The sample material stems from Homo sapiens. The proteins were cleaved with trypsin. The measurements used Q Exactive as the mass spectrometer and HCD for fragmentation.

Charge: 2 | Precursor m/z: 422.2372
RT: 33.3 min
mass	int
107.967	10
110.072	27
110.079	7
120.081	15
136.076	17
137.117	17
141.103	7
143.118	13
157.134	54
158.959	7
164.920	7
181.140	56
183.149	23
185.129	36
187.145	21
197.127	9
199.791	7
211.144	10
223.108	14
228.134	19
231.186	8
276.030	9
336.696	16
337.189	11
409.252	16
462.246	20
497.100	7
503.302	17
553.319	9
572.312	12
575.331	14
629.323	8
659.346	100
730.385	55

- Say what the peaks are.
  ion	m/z
y5	659.346
y1	181.140
y6	730.385
a2	157.134
b2	185.129
imm(Y)	136.076
y3	409.252
y4	572.312

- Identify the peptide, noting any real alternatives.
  {"LASYLDR[Label:13C(6)]": 0.99}